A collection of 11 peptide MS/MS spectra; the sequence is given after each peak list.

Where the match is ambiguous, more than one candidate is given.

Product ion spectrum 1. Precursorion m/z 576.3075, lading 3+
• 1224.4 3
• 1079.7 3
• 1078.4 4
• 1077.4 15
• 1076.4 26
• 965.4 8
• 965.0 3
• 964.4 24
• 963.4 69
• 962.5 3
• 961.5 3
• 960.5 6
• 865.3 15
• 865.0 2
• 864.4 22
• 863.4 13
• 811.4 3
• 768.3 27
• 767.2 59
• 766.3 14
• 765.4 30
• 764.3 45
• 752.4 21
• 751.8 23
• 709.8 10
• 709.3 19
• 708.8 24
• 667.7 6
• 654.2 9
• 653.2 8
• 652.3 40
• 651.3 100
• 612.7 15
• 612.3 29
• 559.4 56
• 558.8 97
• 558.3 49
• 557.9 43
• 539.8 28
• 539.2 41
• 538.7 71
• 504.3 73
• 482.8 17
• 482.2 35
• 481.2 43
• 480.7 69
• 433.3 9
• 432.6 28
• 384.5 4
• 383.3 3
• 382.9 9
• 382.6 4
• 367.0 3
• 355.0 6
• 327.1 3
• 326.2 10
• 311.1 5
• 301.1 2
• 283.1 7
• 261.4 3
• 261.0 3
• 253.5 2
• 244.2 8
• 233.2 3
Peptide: FYIDDLPVLFPYPK (confidence 99%)
Bond coverage: 9 of 13 | From protein: General transcription and DNA repair factor IIH helicase subunit XPD/RAD3 (RAD3, P06839) | Residues the ladder does not order: F1-Y2, I3-D4, P11-Y12, P13-K14
Assignments: {"y5+": 651.3, "y4+": 504.3, "b9++": 538.7, "y8++": 480.7, "b8+": 963.4, "b6+": 767.2, "y6+": 764.3, "b4+": 539.2, "b10++": 612.3, "b7++ or y7++": 432.6, "b6+ iso1": 768.3, "b9+": 1076.4, "b8+ iso1": 964.4, "y12++": 708.8, "b7+": 864.4, "b9+ iso1": 1077.4, "y7+": 863.4, "y5++": 326.2, "y6++": 382.9, "b5+": 654.2, "y2+": 244.2, "a2+": 283.1, "y8+": 960.5, "b2+": 311.1, "y8+ iso1": 961.5}

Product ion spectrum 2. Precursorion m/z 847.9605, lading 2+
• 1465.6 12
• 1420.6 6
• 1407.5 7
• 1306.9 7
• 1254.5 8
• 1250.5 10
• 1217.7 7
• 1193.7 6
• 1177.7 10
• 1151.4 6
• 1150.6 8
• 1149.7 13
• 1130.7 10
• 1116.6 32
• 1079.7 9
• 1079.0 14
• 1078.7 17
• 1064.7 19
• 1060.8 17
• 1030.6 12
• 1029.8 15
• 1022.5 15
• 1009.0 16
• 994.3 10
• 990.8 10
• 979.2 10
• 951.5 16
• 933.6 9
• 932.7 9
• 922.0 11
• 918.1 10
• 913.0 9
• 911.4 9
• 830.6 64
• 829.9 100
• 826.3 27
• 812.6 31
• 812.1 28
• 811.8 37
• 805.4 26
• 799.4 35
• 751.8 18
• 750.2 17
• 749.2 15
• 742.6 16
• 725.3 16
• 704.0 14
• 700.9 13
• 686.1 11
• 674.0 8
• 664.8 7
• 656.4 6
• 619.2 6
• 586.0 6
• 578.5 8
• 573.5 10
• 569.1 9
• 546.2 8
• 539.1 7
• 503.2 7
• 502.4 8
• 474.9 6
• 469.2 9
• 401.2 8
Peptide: VSAMELLQSYATLLR (confidence 90%)
Bond coverage: 8 of 14 | From protein: Importin subunit beta-3 (PSE1, P32337) | Residues the ladder does not order: V1-M4, Q8-Y10, L14-R15
Assignments: {"y7-H2O+": 805.4, "y9+": 1064.7, "y8+": 951.5, "y5+": 573.5, "y10+": 1177.7, "y8-H2O+": 933.6, "y3+": 401.2, "y4+": 502.4, "y11+": 1306.9, "b13+": 1407.5, "y12-NH3+": 1420.6, "b11+": 1193.7}

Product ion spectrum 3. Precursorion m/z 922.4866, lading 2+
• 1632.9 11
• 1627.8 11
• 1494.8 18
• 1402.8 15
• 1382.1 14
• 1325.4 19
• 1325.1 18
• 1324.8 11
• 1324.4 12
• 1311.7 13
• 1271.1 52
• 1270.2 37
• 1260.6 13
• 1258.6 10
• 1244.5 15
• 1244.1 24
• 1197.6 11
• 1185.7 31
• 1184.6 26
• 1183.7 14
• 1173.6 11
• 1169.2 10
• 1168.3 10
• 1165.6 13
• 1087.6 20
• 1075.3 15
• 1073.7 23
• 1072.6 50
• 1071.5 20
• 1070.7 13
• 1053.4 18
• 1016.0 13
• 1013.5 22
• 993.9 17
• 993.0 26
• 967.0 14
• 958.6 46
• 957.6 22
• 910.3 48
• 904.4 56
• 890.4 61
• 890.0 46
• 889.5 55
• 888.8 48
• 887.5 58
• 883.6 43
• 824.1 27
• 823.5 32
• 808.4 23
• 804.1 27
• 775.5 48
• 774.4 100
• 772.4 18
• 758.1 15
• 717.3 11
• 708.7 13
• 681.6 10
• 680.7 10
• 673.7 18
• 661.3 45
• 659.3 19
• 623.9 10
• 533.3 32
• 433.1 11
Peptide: IVDDSELNALLQSLDAK (confidence 90%)
Bond coverage: 7 of 16 | From protein: Uncharacterized protein YFR016C (YFR016C, P43597) | Residues the ladder does not order: I1-E6, S13-K17
Assignments: {"y7+": 774.4, "y8+": 887.5, "y10+": 1072.6, "y7+ iso1": 775.5, "y9+": 958.6, "y6+": 661.3, "y5+": 533.3, "y11+": 1185.7, "y10+ iso1": 1073.7, "b6+": 659.3, "b14-NH3+": 1494.8, "b7+": 772.4, "b10-NH3+": 1053.4, "b11+": 1183.7, "b12+": 1311.7, "b11-H2O+": 1165.6, "b10+": 1070.7}

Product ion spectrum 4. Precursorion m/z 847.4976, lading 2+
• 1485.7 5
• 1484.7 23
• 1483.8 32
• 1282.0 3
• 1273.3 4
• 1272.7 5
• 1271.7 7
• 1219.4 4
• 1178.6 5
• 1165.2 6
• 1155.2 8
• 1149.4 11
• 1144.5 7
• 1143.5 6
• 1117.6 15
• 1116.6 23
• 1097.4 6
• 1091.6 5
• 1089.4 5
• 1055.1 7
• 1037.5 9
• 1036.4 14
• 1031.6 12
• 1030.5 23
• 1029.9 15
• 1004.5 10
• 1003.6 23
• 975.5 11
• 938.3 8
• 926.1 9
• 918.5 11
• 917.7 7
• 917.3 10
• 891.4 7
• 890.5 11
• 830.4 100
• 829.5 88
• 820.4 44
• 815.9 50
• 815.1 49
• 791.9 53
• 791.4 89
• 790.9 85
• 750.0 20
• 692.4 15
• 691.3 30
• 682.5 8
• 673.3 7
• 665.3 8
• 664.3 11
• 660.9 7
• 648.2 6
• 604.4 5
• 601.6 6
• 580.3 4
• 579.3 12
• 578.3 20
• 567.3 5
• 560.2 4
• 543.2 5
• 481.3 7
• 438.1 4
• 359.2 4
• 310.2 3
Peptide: IPPDQLLILLPYGNK (confidence 99%)
Bond coverage: 9 of 14 | From protein: Autophagy-related protein 11 (ATG11, Q12527) | Residues the ladder does not order: P3-D4, Y12-K15
Assignments: {"y14++": 791.4, "y13+": 1483.8, "y6+": 691.3, "b10+": 1116.6, "y9+": 1030.5, "y13+ iso1": 1484.7, "b9+": 1003.6, "y5+": 578.3, "b10+ iso1": 1117.6, "y6+ iso1": 692.4, "y9+ iso1": 1031.6, "b6+": 664.3, "b8+": 890.5, "b9+ iso1": 1004.5, "y4+": 481.3, "y11+": 1271.7, "b8+ iso1": 891.4, "y6-H2O+": 673.3, "y10+": 1143.5, "y11+ iso1": 1272.7, "y5-H2O+": 560.2}

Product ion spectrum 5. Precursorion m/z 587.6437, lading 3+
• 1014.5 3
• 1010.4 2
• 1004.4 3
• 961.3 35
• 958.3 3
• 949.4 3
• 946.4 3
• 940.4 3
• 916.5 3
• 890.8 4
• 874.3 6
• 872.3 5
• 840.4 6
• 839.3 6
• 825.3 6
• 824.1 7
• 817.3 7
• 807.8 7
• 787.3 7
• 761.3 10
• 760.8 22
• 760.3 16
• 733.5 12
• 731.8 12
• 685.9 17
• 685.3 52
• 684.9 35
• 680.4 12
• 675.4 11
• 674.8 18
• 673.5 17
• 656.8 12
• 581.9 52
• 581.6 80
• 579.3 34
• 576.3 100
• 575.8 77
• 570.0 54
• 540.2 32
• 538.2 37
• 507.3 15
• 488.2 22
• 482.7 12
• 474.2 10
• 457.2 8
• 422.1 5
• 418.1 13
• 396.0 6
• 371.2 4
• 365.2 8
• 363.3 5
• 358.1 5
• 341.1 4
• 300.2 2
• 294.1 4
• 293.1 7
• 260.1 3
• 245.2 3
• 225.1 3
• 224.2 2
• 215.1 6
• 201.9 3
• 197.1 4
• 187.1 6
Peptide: QLGNGLVDENKVEAFK (confidence 99%)
Bond coverage: 7 of 15 | From protein: Nucleoporin NUP60 (NUP60, P39705) | Residues the ladder does not order: Q1-L2, G5-V7, N10-E13, A14-K16
Assignments: {"b11-H2O++": 575.8, "precursor-H2O+++": 581.9, "y9++": 540.2, "y13+++": 488.2, "y14++": 760.8, "y12++": 674.8, "y14+++": 507.3, "y7++": 418.1, "y8++": 482.7, "y13++": 731.8, "y8-H2O++ or y8-NH3++": 474.2, "y3+": 365.2, "b2-H2O+": 224.2}

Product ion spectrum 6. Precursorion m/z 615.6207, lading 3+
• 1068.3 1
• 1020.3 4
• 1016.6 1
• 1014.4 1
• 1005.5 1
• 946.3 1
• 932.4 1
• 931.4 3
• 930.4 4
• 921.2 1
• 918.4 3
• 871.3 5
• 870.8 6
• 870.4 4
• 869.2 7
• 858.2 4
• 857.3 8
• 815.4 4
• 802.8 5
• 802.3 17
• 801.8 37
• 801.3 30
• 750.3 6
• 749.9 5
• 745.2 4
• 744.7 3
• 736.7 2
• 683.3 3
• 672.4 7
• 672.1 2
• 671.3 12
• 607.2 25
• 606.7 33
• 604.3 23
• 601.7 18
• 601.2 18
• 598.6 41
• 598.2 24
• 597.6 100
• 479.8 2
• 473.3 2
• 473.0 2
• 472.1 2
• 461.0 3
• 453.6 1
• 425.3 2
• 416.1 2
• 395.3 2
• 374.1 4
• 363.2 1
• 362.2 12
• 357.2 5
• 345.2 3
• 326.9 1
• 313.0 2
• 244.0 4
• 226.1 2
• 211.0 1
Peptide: NECFLSHKDDSPDLPK (confidence 90%)
From protein: Albumin (ALB, P02769)
Assignments: {"y14++ or b14++": 801.3, "b5+": 607.2, "y15-NH3++ or y15-H2O++": 857.3, "y13++": 749.9, "y3+": 357.2, "b13++": 744.7, "b7++": 416.1, "y4+": 472.1, "y9+": 1014.4}

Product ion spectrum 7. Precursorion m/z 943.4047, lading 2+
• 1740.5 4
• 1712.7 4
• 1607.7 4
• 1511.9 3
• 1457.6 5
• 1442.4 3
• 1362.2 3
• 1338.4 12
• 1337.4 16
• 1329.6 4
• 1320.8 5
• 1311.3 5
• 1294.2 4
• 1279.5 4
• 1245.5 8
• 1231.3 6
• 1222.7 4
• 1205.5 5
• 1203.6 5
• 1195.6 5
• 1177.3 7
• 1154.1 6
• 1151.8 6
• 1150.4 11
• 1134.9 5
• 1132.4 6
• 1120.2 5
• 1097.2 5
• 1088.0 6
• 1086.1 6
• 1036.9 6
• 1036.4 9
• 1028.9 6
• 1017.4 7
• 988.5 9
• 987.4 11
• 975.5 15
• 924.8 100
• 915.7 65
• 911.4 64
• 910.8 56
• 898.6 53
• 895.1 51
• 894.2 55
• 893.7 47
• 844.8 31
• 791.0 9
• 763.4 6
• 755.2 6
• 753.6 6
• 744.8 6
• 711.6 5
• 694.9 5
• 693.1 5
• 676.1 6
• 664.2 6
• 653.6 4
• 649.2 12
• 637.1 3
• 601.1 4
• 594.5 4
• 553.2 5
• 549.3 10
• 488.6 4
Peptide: [Acetyl]-MFTGQEYHSVDSNSNK (confidence 90%)
Bond coverage: 8 of 15 | From protein: ATF/CREB activator 2 (CST6, P40535) | Residues the ladder does not order: F2-Q5, S12-K16
Assignments: {"b11+": 1337.4, "b11+ iso1": 1338.4, "y10+": 1150.4, "y9+": 987.4, "y5+": 549.3, "b8+": 1036.4, "y10-H2O+": 1132.4, "y6+": 664.2, "y7+": 763.4, "b10-NH3+": 1205.5, "y11+": 1279.5, "y15+": 1712.7}

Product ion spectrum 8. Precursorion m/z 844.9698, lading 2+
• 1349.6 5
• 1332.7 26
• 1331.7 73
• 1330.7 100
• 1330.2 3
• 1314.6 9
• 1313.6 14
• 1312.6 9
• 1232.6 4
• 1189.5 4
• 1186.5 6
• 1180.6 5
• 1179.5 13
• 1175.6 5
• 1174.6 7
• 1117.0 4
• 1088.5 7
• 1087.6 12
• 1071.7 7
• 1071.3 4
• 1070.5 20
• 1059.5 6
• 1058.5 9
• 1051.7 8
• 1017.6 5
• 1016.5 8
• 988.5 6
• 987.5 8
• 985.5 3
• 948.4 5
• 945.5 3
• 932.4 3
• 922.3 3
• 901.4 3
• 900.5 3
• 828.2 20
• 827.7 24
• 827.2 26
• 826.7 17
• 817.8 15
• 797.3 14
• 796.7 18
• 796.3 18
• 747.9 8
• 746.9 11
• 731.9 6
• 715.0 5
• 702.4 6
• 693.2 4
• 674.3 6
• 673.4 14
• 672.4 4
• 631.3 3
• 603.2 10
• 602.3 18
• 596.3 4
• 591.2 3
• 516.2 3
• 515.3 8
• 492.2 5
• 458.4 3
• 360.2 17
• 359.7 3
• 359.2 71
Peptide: YLSKQEKPLSRPKD (confidence 85%)
Bond coverage: 4 of 13 | From protein: Phosphatidylinositol N-acetylglucosaminyltransferase subunit GPI15 (GPI15, P53961) | Residues the ladder does not order: Y1-K4, Q5-L9, P12-D14
Assignments: {"b11+": 1330.7, "b11+ iso1": 1331.7, "y3+": 359.2, "b9-NH3+": 1070.5, "y5+ or b5-H2O+": 602.3, "b11-NH3+": 1313.6, "b9+": 1087.6, "b11-NH3+ iso1": 1314.6, "b11-H2O+": 1312.6, "y4+": 515.3, "y9-H2O+": 1051.7, "b9+ iso1": 1088.5, "b10+": 1174.6, "b10+ iso1": 1175.6, "b4+": 492.2, "b9-NH3+ iso1": 1071.3, "y4+ iso1": 516.2}

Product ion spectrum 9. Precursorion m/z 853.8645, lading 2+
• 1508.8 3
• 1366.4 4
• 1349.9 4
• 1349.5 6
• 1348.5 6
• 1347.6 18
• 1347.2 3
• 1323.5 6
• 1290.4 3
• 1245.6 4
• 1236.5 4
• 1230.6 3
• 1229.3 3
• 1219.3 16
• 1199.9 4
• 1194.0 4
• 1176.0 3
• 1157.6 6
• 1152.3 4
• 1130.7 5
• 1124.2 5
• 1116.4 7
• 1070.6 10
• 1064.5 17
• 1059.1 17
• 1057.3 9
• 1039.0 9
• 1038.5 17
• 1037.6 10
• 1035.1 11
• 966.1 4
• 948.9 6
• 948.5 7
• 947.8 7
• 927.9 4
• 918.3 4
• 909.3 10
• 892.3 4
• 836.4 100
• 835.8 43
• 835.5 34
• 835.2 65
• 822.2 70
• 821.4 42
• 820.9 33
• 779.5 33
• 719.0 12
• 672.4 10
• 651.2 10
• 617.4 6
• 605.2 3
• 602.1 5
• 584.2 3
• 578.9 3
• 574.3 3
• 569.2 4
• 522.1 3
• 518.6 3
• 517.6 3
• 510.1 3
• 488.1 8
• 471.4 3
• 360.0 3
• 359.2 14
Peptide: [Acetyl]-MQNSQDYFYAQNR (confidence 90%)
Bond coverage: 4 of 12 | From protein: Ribonucleotide reductase inhibitor protein SML1 (SML1, Q04964) | Residues the ladder does not order: M1-Y7, Q11-R13
Assignments: {"b9+": 1219.3, "y5+": 651.2, "b7+": 909.3, "y4+": 488.1, "b7-NH3+": 892.3, "b10+": 1290.4}

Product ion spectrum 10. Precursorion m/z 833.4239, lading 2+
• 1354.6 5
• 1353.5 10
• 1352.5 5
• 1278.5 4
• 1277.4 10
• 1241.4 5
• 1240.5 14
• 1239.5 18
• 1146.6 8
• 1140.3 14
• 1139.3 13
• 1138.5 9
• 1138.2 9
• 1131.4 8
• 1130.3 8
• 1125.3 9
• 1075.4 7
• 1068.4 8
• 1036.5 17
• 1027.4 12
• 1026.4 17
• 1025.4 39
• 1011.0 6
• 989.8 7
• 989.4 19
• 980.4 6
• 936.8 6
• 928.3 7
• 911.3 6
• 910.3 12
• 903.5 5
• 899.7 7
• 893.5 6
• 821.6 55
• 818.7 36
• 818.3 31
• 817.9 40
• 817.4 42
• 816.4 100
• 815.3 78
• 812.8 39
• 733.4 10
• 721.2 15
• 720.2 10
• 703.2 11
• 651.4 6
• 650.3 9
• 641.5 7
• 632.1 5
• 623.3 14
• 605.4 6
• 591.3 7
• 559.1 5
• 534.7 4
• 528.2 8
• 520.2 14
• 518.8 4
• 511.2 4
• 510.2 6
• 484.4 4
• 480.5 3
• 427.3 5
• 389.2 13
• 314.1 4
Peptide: SLILTLDCSEAMLEK (confidence 90%)
From protein: General transcription and DNA repair factor IIH subunit SSL1 (SSL1, Q04673)
Assignments: {"y9+": 1025.4, "y11+": 1239.5, "y9+ iso1": 1026.4, "y11+ iso1": 1240.5, "y4+": 520.2, "b6-H2O+": 623.3, "y3+": 389.2, "y8+": 910.3, "y6-NH3+": 703.2, "b12+": 1277.4, "y13++": 733.4, "y6+": 720.2, "y10+": 1138.5, "b11+": 1146.6, "b5+": 528.2, "b10+": 1075.4, "y5+": 591.3, "b6+": 641.5, "y8+ iso1": 911.3, "b5-H2O+": 510.2, "y12+": 1352.5, "b4+": 427.3, "b12+ iso1": 1278.5, "b3+": 314.1}

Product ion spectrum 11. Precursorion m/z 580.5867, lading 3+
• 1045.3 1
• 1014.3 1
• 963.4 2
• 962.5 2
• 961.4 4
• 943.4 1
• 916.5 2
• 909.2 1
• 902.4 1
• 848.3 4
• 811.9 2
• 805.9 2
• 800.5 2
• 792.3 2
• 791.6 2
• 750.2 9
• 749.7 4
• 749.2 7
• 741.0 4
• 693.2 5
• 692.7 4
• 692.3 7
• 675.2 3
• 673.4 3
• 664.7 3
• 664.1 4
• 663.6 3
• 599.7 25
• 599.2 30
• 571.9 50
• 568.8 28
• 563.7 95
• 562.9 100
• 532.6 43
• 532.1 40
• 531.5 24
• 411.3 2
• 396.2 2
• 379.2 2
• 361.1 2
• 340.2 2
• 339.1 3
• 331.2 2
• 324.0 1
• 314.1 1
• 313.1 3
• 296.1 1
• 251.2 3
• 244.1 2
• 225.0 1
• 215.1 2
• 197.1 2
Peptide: EINGEFDNSSDNDKR (confidence 99%)
Bond coverage: 5 of 14 | From protein: U3 small nucleolar RNA-associated protein 14 (UTP14, Q04500) | Residues the ladder does not order: E1-I2, F6-D11, N12-R15
Assignments: {"y4+": 532.6, "y10++": 599.2, "y14-H2O+++": 531.5, "y12++": 692.3, "y13++": 749.2, "y11++": 664.1, "b3-H2O+": 339.1, "b6-NH3+": 673.4, "a2+": 215.1}

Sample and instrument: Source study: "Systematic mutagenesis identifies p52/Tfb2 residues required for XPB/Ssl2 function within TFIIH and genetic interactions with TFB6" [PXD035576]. In terms of species, the sample is from Saccharomyces cerevisiae. Peptides were generated by digestion with trypsin. Data were collected on Orbitrap Eclipse. Fragment masses are of low resolution, good to about 0.5 m/z.